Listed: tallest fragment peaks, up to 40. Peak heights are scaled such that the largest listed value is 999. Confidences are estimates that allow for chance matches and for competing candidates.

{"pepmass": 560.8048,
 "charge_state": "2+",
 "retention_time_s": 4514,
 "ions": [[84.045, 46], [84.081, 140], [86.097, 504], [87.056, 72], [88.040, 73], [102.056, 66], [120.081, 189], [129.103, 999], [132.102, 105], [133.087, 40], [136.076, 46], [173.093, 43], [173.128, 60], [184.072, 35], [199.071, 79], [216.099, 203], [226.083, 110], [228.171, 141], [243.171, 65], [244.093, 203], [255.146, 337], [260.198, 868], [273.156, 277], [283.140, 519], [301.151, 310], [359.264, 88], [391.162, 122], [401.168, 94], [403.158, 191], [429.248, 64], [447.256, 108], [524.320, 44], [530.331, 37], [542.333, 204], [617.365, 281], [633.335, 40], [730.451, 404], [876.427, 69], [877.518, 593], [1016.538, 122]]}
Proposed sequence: NEFLSRELI [high, 99%]
Mods: none | Chemical formula: C50H81N13O16 | Mass error: +2.3 ppm | Explained intensity: 38% | Backbone bonds with an ion: 6 of 8 | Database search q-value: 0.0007
Assigned peaks: 877.518 is y7, 86.097 is imm L/I, 730.451 is y6, 617.365 is y5, 216.099 is a2, 244.093 is b2, 120.081 is imm F, 391.162 is b3, 226.083 is b2-H2O, 132.102 is y1, 87.056 is a1, 876.427 is b7, 102.056 is imm E, 84.045 is imm E-H2O, 530.331 is y4

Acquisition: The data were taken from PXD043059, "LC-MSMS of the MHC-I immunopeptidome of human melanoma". The material is from Homo sapiens. Experimental condition: extract: MHC class I immunoprecipitated peptides. The peptides were measured without protease digestion. Note that the instrument was orbitrap.